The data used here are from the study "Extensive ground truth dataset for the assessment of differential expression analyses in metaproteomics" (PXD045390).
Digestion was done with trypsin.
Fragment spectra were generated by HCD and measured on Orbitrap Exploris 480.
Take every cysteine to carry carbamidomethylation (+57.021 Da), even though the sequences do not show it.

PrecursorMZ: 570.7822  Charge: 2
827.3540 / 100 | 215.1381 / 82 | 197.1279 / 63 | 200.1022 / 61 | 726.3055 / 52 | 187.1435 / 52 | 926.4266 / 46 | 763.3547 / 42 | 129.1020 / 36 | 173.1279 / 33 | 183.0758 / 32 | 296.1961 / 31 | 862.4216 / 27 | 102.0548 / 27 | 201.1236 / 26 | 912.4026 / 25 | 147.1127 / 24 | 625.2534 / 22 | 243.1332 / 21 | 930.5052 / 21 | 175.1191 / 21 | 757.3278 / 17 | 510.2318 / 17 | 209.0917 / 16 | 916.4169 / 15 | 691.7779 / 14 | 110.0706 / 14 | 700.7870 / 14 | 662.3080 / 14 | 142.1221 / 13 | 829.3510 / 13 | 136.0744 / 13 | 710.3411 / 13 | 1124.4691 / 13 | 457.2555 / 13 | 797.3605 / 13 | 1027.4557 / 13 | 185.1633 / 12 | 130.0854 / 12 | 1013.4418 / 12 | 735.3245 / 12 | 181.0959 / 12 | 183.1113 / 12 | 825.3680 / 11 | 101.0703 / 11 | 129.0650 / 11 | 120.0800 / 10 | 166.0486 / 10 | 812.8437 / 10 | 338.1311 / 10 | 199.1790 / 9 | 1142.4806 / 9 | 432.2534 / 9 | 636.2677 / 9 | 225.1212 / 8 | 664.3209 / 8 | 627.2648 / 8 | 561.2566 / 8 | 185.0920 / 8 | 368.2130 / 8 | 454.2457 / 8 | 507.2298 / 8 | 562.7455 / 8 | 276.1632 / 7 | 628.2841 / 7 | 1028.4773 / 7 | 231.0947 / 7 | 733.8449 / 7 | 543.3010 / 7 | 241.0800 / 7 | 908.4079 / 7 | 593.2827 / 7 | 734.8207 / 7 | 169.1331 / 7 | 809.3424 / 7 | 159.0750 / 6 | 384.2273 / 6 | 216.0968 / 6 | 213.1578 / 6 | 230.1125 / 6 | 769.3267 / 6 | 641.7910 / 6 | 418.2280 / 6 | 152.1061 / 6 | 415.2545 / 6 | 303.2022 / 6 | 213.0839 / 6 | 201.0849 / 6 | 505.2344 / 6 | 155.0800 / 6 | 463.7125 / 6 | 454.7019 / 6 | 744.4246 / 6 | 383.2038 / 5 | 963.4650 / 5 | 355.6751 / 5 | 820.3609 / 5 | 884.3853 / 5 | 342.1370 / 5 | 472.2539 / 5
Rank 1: LTVTTDSM[+15.9949]TR
Estimated confidence: confident
Alternatives: -
Modifications: oxidation on M8
Precursor error: +0.5 ppm
Bond coverage: 8 of 9
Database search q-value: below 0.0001
Protein match: D-3-phosphoglycerate dehydrogenase (RL3960, Q1MC81)
Protein's organism: Rhizobium johnstonii
Explained peaks:
y1	175.1191
y2	276.1632
y4	510.2318
y5	625.2534
y6	726.3055
y7	827.3540
y8	926.4266
y8^2+	463.7125
y9	1027.4557
b2	215.1381
b4	415.2545
y5-64	561.2566
y6-64	662.3080
y7-64	763.3547
y7-18	809.3424
y8-64	862.4216
y8-18	908.4079
y8-18^2+	454.7019
y9-64	963.4650
y9-18^2+	505.2344
b2-18	197.1279
b3-18	296.1961
a2	187.1435